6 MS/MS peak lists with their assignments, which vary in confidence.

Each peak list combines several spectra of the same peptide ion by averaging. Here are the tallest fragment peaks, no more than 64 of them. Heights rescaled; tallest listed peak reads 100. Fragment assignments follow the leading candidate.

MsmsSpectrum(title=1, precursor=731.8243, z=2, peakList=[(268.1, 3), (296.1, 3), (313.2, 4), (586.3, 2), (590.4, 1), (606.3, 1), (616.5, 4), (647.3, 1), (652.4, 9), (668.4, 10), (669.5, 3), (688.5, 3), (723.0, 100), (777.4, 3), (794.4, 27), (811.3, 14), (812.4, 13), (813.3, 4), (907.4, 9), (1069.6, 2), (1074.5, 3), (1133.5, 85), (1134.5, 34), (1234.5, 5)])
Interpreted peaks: 313.2: b3-17, 616.5: y6-18, 652.4: b6-17, 723.0: p-18^2, 777.4: y7-17, 794.4: y7, 811.3: b7-18, 907.4: y8, 1133.5: y10, 1134.5: y10 iso1, 1234.5: y11
Ranking: {"NNTPELC[+57.0215]PM[+15.9949]GTGR": "highly likely"}
Explained intensity: 85%

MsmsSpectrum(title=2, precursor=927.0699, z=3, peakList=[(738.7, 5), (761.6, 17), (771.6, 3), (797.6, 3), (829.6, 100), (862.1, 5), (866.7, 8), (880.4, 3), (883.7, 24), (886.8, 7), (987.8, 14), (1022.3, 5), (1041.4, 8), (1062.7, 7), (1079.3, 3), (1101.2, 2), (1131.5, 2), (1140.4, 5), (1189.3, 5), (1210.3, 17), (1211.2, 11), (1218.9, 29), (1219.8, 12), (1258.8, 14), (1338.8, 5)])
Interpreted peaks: 761.6: y12^2, 987.8: y16-18^2 or y16-17^2, 1131.5: a10, 1210.3: y20^2, 1218.9: y21-98^2, 1258.8: y21-18^2 or b11
Ranking: {"NMDSNLLQNEVDMKS[+79.9663]NESLFNEK": "about even", "NMDSNLLQNEVDMKSNES[+79.9663]LFNEK": "less likely", "NMDS[+79.9663]NLLQNEVDMKSNESLFNEK": "less likely"}
The peaks do not settle the modification site.

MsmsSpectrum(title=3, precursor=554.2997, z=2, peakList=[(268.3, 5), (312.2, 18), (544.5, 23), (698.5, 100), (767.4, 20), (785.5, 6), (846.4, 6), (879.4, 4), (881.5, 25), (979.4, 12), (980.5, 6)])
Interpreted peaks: 312.2: b3-98, 698.5: y6, 767.4: y7-98, 846.4: b7, 881.5: y8-98, 979.4: y8, 980.5: y8 iso1
Ranking: {"KNS[+79.9663]PLLLSR": "almost certain"}
Explained intensity: 83%

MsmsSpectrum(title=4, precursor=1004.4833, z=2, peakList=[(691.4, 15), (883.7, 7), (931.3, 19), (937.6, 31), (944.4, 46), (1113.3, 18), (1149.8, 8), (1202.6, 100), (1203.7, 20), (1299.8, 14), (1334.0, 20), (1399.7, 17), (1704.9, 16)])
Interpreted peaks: 691.4: b6-17 or y11-18^2, 931.3: y15^2, 944.4: b8, 1399.7: y11, 1704.9: b14
Ranking: {"FSEMNVVHQILNYEER": "highly likely"}
Explained intensity: 34%

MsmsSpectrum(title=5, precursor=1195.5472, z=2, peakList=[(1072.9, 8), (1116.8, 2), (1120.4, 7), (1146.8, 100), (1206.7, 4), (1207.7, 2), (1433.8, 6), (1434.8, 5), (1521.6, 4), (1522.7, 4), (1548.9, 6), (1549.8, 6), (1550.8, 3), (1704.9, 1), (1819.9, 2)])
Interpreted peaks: 1146.8: p-98^2, 1206.7: b11, 1207.7: b11 iso1, 1433.8: b13, 1434.8: b13 iso1, 1521.6: y13, 1548.9: b14, 1549.8: b14 iso1, 1704.9: b16-98
Ranking: {"AEKENPTVHSLNIDSS[+79.9663]VENLN": "about even", "AEKENPTVHSLNIDS[+79.9663]SVENLN": "about even"}
The peaks do not settle the modification site.

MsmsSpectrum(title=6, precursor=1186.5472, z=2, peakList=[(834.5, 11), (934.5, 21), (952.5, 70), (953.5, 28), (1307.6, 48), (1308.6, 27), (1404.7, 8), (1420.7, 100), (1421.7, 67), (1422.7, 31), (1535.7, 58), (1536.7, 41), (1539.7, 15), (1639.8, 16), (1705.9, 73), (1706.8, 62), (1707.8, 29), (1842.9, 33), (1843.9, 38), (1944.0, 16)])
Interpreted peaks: 934.5: b9-18, 952.5: b9, 953.5: b9 iso1, 1307.6: y11, 1308.6: y11 iso1, 1420.7: y12, 1421.7: y12 iso1, 1535.7: y13, 1536.7: y13 iso1, 1539.7: b14, 1705.9: y15, 1706.8: y15 iso1, 1842.9: y16, 1843.9: y16 iso1, 1944.0: y17
Ranking: {"YGAHTHGIDIC[+57.0215]SNIVNMANER": "highly likely"}
Explained intensity: 88%

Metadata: The analysed material came from Plasmodium falciparum. Spectra were acquired by CID fragmentation. Fragment m/z values are accurate only to about 0.5.